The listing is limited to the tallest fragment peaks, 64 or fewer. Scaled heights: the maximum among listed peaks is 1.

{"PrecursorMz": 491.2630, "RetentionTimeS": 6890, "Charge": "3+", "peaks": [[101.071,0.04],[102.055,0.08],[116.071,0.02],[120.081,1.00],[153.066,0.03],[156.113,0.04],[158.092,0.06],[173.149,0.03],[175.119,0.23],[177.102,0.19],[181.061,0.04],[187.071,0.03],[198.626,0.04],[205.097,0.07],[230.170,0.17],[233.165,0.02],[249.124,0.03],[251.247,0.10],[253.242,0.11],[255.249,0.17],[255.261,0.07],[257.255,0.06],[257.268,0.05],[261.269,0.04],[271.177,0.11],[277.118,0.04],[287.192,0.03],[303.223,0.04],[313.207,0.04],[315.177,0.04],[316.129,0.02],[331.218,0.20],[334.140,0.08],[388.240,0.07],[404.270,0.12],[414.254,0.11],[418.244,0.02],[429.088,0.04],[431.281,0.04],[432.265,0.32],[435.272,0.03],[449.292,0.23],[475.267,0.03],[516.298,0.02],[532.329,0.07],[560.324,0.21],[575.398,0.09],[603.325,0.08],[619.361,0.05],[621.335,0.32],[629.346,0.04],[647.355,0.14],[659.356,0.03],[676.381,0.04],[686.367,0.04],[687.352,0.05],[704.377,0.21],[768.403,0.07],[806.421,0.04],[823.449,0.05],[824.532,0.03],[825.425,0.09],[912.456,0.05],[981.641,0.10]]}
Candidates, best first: {"[TMT6plex]-TTQSGFEGFLR": "99%"}
PTMs: a TMT 6/10/11-plex tag on the N-terminus
Formula: C63[13C]4H103N16[15N]O20
Precursor mass error: +0.1 ppm
Cleavages seen: 8 of 10
Stretches of unproven order: E7-G8, F9-L10
Fragment ions:
ion	m/z
imm F	120.081
y5	621.335
b2	432.265
y1	175.119
b3	560.324
b5	704.377
b1	331.218
int. GF-CO	177.102
cleaved tag	230.170
b4	647.355
a2	404.270
b2-H2O	414.254
y2-NH3	271.177
y7	825.425
imm E	102.055
y5-H2O	603.325
int. GFE	334.140
a3	532.329
int. GF	205.097
y6	768.403
y1-NH3	158.092
y8	912.456
b5-NH3	687.352
a4	619.361
a5	676.381
a1	303.223
b5-H2O	686.367
imm Q	101.071
b4-H2O	629.346
int. FE	277.118
int. FE-CO	249.124
y3	435.272
int. EG	187.071
y4-NH3	475.267
int. GFE-H2O	316.129
y3-NH3	418.244

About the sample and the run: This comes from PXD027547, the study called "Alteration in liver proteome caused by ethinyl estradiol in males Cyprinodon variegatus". The material is from Cyprinodon variegatus. Experimental condition: run type: fraction series; material: liver; sex: male; TMT mix: 5 ethinyl estradiol 100 ng/L pools and 5 solvent control (DMSO) pools; time: 7 days exposure. Digested with trypsin. Measurements were performed with LTQ Orbitrap Elite as the instrument.